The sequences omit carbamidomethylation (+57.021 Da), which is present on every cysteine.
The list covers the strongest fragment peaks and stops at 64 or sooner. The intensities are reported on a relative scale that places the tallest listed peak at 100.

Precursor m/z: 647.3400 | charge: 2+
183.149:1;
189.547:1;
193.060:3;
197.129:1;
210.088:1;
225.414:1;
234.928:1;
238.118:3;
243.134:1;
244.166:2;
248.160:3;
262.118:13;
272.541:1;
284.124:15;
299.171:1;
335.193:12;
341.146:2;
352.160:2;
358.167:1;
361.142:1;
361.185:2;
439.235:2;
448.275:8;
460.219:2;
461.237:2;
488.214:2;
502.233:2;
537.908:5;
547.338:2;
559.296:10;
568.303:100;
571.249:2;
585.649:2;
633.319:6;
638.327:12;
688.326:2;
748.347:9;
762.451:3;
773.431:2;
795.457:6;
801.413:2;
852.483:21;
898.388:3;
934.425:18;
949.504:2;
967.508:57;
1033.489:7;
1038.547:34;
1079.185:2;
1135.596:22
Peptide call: GTPADGFTVLSTK, 0.99
Elemental formula: C57H92N14O20
Theoretical neutral mass: 1292.6612 Da
Mass error: +3.3 ppm
Matched intensity: 75%
Cleavages seen: 9 of 12
Protein: Core histone macro-H2A.1 (MACROH2A1, O75367)
Location: 177-189
Taxon: Homo sapiens
Residues whose order the peaks leave open: G1-T2, F7-T8, T12-K13
Assigned peaks:
y2 +TK	248.16
y3 +S	335.19
y4 +L	448.28
y5 +V	547.34
y7 +FT	795.46
y8 +G	852.48
y9 +D	967.51
y10 +A	1038.55
y11 +P	1135.60
y11++	568.30
y9-H2O	949.50
y11-H2O++	559.30
b3-H2O	238.12
prec-H2O++	638.33
internal PAD	284.12
internal PADG	341.15
internal PADGF	488.21

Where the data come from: Organism: Homo sapiens. Sample details: material: exosomes (extracellular vesicles) from AML blasts; clinical group: acute myeloid leukemia; method: LC-MS/MS, Q Exactive. Dissociation method: HCD.